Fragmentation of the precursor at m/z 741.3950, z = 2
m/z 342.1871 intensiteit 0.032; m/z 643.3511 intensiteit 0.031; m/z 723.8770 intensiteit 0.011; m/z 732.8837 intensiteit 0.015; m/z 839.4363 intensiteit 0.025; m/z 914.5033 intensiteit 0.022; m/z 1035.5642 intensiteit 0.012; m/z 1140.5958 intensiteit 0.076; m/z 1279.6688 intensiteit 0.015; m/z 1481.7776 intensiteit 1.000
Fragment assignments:
  643.3511 y7
  914.5033 y10
  1140.5958 y12
  342.1871 b3
  839.4363 b8
  1035.5642 b10
  1279.6688 y13-NH3
  732.8837 prec-NH3++
  1481.7776 prec
Hits: {"GQRPESALPVAGSGR": 0.90}
Modifications: none
Formula: C61H104N22O21
Calculated mass: 1480.7746 Da
Error: +0.5 ppm

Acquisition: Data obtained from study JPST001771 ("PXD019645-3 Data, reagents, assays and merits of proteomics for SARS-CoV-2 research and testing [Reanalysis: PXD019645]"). Conditions of this sample: material: cells. The protease used was trypsin. Run on Orbitrap Fusion Lumos.